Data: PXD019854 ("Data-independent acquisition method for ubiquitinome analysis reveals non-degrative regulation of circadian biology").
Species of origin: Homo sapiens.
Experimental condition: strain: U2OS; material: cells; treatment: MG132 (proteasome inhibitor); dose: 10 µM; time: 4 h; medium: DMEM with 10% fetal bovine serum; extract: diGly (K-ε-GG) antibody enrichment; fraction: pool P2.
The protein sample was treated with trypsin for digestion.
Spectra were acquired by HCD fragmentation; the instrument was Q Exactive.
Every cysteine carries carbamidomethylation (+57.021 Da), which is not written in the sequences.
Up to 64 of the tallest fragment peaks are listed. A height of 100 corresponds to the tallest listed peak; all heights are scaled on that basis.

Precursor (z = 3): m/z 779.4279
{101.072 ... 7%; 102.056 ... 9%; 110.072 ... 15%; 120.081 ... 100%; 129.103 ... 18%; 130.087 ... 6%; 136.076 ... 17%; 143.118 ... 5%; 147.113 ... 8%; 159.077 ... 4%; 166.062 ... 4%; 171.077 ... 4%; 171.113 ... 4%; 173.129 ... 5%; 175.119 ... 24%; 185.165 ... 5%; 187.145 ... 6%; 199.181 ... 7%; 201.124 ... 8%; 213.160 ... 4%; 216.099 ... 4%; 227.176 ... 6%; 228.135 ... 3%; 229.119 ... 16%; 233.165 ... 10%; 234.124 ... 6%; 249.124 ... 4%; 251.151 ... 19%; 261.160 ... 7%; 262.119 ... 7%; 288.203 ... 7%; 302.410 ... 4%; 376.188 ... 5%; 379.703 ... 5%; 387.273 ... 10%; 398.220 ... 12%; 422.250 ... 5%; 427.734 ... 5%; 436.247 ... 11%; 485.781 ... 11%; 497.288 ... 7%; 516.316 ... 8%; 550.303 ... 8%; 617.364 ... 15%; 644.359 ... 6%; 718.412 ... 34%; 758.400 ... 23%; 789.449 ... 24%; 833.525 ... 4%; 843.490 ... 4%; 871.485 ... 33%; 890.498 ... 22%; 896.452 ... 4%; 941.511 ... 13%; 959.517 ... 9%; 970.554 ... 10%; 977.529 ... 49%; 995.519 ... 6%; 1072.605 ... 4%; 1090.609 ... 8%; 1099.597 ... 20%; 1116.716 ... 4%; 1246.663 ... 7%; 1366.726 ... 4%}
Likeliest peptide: LHFVFNIVEFLSTATTEVLR (almost certain, 99%)
Formula: C110H170N26O30 | Theoretical neutral mass: 2335.2576 Da | Precursor error: +1.8 ppm | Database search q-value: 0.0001 | Protein's organism: Homo sapiens | Measured neutral mass: 2335.262 Da | Residues the ladder does not order: L1-H2
Fragment assignments:
{101.072 ... 7% <?>; 102.056 ... 9% <imm E>; 110.072 ... 15% <imm H>; 120.081 ... 100% <imm F>; 129.103 ... 18% <?>; 130.087 ... 6% <?>; 136.076 ... 17% <?>; 143.118 ... 5% <?>; 147.113 ... 8% <?>; 159.077 ... 4% <?>; 166.062 ... 4% <?>; 171.077 ... 4% <?>; 171.113 ... 4% <?>; 173.129 ... 5% <internal LS-CO>; 175.119 ... 24% <y1>; 185.165 ... 5% <internal IV-CO>; 187.145 ... 6% <?>; 199.181 ... 7% <?>; 201.124 ... 8% <internal LS>; 213.160 ... 4% <internal IV>; 216.099 ... 4% <?>; 227.176 ... 6% <?>; 228.135 ... 3% <internal NI>; 229.119 ... 16% <internal VE>; 233.165 ... 10% <internal FL-CO>; 234.124 ... 6% <internal FN-CO>; 249.124 ... 4% <?>; 251.151 ... 19% <b2>; 261.160 ... 7% <internal FL>; 262.119 ... 7% <internal FN>; 288.203 ... 7% <y2>; 302.410 ... 4% <?>; 376.188 ... 5% <internal VEF>; 379.703 ... 5% <b6^2>; 387.273 ... 10% <y3>; 398.220 ... 12% <b3>; 422.250 ... 5% <?>; 427.734 ... 5% <b7-NH3^2>; 436.247 ... 11% <b7^2>; 485.781 ... 11% <b8^2>; 497.288 ... 7% <b4>; 516.316 ... 8% <y4>; 550.303 ... 8% <b9^2>; 617.364 ... 15% <y5>; 644.359 ... 6% <b5>; 718.412 ... 34% <y6>; 758.400 ... 23% <b6>; 789.449 ... 24% <y7>; 833.525 ... 4% <?>; 843.490 ... 4% <a7>; 871.485 ... 33% <b7>; 890.498 ... 22% <y8>; 896.452 ... 4% <?>; 941.511 ... 13% <?>; 959.517 ... 9% <y9-H2O>; 970.554 ... 10% <b8>; 977.529 ... 49% <y9>; 995.519 ... 6% <?>; 1072.605 ... 4% <y10-H2O>; 1090.609 ... 8% <y10>; 1099.597 ... 20% <b9>; 1116.716 ... 4% <?>; 1246.663 ... 7% <b10>; 1366.726 ... 4% <y12>}